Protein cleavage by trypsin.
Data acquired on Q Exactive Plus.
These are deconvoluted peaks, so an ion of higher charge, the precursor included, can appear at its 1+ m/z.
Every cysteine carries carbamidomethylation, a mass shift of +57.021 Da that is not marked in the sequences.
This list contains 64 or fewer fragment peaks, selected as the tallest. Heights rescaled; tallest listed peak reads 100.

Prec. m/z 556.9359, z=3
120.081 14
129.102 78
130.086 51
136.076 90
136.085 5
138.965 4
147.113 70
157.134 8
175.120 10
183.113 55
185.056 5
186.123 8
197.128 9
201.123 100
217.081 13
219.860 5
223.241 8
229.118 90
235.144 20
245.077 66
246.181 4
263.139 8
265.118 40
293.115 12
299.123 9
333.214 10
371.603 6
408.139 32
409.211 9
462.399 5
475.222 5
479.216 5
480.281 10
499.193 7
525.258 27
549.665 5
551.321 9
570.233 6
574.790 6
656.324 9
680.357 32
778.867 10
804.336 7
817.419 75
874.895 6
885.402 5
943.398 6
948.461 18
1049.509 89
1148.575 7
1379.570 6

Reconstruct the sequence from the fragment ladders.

The precursor at m/z 556.9359 with charge 3+ has a neutral mass of 1667.786 Da.

The y-ion series, read from the C-terminus, with a start of 19.018 (water plus a proton):
y1 147.113: +128.095 = K
y2 246.181: +99.068 = V
y3 333.214: +87.033 = S
y4 480.281: +147.067 = F
y5 551.321: +71.040 = A
y6 680.357: +129.036 = E
y7 817.419: +137.062 = H
y8 948.461: +131.042 = M
y9 1049.509: +101.048 = T
y10 1148.575: +99.066 = V
From the last y ion to the intact peptide (MH+): 520.22 = an unread stretch

So far the sequence reads [520.22 Da]VTMHEAFSVK, with masses in place of the unread parts.

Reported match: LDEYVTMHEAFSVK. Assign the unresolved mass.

- LDEY: calculated 520.217, observed 520.22
The whole peptide comes to 1667.787 Da, against 1667.786 measured.

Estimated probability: 99%
Peak identities:
147.113: y1
246.181: y2
333.214: y3
480.281: y4
551.321: y5
680.357: y6
817.419: y7
409.211: y7++
948.461: y8
1049.509: y9
525.258: y9++
1148.575: y10
574.790: y10++
656.324: y11++
229.118: b2
129.102: y1-H2O
130.086: y1-NH3
201.123: a2
217.081: DE-CO internal
235.144: YV-CO internal
245.077: DE internal
263.139: YV internal
265.118: EY-CO internal
293.115: EY internal
408.139: DEY internal
120.081: F immonium
136.076: Y immonium